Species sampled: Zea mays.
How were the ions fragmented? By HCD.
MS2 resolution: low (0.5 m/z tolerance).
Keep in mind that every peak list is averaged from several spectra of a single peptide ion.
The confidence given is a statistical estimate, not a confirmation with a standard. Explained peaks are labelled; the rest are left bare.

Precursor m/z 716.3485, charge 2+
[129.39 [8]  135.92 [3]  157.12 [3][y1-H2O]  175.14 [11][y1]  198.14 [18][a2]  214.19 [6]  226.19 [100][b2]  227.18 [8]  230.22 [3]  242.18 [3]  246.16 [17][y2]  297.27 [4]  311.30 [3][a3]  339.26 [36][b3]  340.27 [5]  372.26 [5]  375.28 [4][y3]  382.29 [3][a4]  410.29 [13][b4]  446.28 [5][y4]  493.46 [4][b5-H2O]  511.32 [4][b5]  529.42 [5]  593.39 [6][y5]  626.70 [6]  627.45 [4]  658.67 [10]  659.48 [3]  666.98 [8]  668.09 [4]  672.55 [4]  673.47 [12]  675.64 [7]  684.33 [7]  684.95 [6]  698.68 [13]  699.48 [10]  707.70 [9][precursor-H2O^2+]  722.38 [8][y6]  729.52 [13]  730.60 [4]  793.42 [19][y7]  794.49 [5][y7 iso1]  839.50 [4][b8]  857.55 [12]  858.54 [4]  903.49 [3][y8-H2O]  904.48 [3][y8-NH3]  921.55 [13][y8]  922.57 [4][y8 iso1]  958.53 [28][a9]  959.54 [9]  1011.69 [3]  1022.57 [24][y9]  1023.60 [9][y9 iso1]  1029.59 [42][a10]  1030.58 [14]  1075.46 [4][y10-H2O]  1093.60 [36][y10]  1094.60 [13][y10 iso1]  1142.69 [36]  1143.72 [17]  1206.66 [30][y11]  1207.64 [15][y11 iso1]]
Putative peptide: PQIATQAEM(ox)AEAR
Assignment confidence: 99%
Runners-up: none found
PTMs: oxidation on M9
Calculated monoisotopic mass: 1430.6824 Da
Explained intensity: 66%
Cleavages seen: 11 of 12
Order not fixed by the main ion series: P1-Q2